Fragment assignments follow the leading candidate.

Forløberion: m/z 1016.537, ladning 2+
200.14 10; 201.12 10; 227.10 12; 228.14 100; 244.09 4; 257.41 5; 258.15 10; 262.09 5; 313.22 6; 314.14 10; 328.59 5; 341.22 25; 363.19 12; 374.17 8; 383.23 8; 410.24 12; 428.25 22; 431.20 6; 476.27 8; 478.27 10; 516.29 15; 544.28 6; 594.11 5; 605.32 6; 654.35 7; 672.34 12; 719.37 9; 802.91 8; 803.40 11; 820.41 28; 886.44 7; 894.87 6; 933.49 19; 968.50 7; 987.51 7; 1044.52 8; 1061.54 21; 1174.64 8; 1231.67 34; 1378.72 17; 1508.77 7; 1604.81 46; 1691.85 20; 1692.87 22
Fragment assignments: 200.14 (a2), 201.12 (IS internal), 227.10 (PE internal), 228.14 (b2), 244.09 (NE internal), 258.15 (y2-H2O), 313.22 (a3), 314.14 (SPE internal), 341.22 (b3), 363.19 (y3), 374.17 (PEF internal), 410.24 (b4-H2O), 428.25 (b4), 431.20 (PEFG internal), 476.27 (y4), 605.32 (y5), 654.35 (b6), 672.34 (PEFGLQ internal), 802.91 (y14^2), 820.41 (y7), 933.49 (y8), 1044.52 (y9-NH3), 1061.54 (y9), 1174.64 (y10), 1378.72 (y12), 1604.81 (y14), 1691.85 (y15), 1692.87 (y15+i)
Top candidate: (cam)-LGISPEFGLQITNEISEK
Confidence: more likely than not
Observed mass: 2031.059 Da

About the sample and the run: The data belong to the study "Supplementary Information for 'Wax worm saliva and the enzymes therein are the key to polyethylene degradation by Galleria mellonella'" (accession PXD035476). The sample comes from Galleria mellonella. Digestion protease: trypsin. Data acquired on Q Exactive HF.